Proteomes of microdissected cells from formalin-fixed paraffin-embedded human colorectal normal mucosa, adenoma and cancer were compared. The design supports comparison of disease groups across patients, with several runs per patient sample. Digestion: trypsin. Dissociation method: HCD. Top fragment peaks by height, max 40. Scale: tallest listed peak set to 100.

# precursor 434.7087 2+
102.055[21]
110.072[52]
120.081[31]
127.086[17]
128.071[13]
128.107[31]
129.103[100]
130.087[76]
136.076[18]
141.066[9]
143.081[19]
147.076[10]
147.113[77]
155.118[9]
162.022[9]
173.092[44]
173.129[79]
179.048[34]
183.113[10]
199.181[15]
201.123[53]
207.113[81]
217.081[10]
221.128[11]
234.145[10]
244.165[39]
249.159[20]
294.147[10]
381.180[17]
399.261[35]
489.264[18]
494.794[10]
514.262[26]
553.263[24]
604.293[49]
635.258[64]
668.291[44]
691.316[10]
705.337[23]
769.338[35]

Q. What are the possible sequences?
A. VTDTASM[Oxidation]K
How sure: near certain

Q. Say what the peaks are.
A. 129.10 is y1-H2O, 130.09 is y1-NH3, 147.11 is y1, 173.13 is a2, 183.11 is b2-H2O, 201.12 is b2, 294.15 is y2, 381.18 is y3, 489.26 is y5-CH4SO, 553.26 is y5, 604.29 is y6-CH4SO, 668.29 is y6, 705.34 is y7-CH4SO, 769.34 is y7

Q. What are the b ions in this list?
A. b2.

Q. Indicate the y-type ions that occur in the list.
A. y1, y2, y3, y5, y6 and y7.

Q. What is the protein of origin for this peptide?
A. Phospholipase B-like 1 (PLBD1, Q6P4A8), residues 444 to 451.

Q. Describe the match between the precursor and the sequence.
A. The mass error is +2.4 ppm, as the calculated m/z is 434.7077.